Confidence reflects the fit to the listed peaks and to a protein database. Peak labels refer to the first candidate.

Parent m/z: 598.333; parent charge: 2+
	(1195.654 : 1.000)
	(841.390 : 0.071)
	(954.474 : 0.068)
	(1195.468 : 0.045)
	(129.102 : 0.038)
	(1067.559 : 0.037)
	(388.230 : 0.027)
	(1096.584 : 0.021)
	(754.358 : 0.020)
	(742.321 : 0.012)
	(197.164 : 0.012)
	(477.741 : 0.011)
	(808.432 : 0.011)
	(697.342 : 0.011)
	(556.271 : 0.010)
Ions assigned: y3+ = 388.230, y9++ = 477.741, y6+ = 697.342, y7+ = 754.358, b8+ = 808.432, y8+ = 841.390, y9+ = 954.474, y10+ = 1067.559, parent+ = 1195.654
Possible sequences:
1. KLISGGHDNRV (prob. 0.99)
Modified residues: none | Calculated mass: 1194.6469 Da | Intensity explained: 90% | Backbone bonds with an ion: 6 of 10 | Neutral mass: 1194.651 Da | Stretches of unproven order: G6-D8, N9-V11

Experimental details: The sample was obtained from Homo sapiens. Sample conditions: run type: fraction series; strain: SK-N-MC expressing HLA-A*02:01; material: cells; health: Ewing sarcoma; treatment: untreated; extract: HLA class I peptides (bb7.2 immunoprecipitation); fraction: 1. Take into account that no protease digestion was applied to these peptides. Source instrument: Orbitrap Fusion.